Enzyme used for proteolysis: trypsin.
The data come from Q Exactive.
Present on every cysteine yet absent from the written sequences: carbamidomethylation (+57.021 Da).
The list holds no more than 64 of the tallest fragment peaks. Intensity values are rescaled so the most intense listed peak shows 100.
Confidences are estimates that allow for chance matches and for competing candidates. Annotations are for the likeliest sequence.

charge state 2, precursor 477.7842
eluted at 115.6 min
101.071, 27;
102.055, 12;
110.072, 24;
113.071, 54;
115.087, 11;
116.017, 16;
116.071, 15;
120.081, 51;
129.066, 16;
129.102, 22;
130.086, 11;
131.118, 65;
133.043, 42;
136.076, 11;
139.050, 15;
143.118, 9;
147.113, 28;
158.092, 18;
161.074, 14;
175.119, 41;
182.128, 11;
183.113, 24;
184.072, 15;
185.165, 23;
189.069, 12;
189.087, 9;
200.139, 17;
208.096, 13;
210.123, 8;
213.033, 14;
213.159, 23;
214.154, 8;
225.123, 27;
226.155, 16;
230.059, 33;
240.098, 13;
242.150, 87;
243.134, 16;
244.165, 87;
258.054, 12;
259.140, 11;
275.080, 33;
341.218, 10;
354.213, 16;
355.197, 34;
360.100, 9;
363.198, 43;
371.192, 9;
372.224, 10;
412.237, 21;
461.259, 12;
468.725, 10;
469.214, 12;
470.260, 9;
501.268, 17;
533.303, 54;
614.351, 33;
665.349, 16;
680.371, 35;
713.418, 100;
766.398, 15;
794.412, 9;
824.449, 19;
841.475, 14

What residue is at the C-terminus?
Residue: lysine (K).

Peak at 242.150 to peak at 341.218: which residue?
Taking the difference yields 99.068, in agreement with valine (V), residue mass 99.068.

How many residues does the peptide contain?
The peptide is 8 residues long.

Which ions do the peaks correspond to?
Imm-Q 101.071; Imm-E 102.055; y1-18 129.102; y1-17 130.086; y1 147.113; a2 214.154; b2-17 225.123; y2-18 226.155; b2 242.150; y2 244.165; b3 341.218; y3-18 354.213; y3-17 355.197; internal LEQ 371.192; y3 372.224; y7-18^2+ 412.237; internal QVLE 470.260; y4 501.268; y5 614.351; y6 713.418; y7-17 824.449; y7 841.475

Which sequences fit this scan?
IQVLEQPK [0.99]

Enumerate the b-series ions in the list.
b2 and b3.